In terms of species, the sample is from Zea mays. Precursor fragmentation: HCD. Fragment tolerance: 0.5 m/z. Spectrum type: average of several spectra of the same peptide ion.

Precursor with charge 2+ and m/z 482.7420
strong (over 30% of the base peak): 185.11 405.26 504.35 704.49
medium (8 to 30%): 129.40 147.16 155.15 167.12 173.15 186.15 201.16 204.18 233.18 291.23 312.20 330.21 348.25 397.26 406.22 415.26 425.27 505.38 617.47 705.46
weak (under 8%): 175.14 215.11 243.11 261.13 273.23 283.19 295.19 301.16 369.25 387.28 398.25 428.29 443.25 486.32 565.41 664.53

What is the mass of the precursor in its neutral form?
From (m/z − 1.00728) × 2 we get 963.469 Da.

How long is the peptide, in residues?
It contains 10 residues.

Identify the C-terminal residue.
Lysine (K)

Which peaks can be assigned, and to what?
{"147.16": "y1", "204.18": "y2", "233.18": "a2", "243.11": "b2-H2O", "261.13": "b2", "273.23": "y3-H2O", "291.23": "y3", "330.21": "b3-H2O or y4-H2O", "348.25": "y4 or b3", "387.28": "y5-H2O", "405.26": "y5", "406.22": "y5 13C", "443.25": "b4-H2O", "486.32": "y6-H2O", "504.35": "y6", "505.38": "y6 13C", "617.47": "y7", "704.49": "y8", "705.46": "y8 13C"}

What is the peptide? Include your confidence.
EMSIVGGSGK 0.99

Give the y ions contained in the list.
y1, y2, y3, y5, y6, y7 and y8.